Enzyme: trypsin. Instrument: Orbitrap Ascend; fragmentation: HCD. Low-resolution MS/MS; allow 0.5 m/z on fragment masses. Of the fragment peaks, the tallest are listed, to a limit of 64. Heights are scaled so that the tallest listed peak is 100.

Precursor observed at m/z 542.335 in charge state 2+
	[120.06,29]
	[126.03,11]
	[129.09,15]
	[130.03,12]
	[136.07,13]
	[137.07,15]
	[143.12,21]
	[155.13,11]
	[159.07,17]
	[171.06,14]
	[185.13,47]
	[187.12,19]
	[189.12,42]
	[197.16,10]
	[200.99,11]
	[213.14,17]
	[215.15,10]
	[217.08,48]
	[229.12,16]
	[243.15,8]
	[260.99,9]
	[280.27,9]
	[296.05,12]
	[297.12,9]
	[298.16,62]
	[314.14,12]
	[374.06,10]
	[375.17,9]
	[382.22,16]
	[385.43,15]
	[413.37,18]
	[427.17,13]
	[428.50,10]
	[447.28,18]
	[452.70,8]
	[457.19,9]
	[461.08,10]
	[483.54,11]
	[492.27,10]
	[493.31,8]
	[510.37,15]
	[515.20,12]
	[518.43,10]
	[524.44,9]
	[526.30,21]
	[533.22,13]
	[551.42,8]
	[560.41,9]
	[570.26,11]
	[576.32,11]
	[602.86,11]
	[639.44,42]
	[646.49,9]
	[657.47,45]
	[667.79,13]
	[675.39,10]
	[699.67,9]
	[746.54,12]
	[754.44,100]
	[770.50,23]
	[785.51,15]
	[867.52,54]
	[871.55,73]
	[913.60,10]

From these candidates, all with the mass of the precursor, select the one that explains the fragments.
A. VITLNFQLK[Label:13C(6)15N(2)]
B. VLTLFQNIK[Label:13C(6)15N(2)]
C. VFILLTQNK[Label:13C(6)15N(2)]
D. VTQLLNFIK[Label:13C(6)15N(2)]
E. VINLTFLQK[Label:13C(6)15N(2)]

Result: B, VLTLFQNIK[Label:13C(6)15N(2)]. Matched b and y ions per candidate: 8 for A, 10 for B, 1 for C, 2 for D and 3 for E.

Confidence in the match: 0.99
Identified fragments:
- y1, 155.13
- y3, 382.22
- y4, 510.37
- y5, 657.47
- y6, 770.50
- y7, 871.55
- b2, 213.14
- b3, 314.14
- a2, 185.13
- Imm-F, 120.06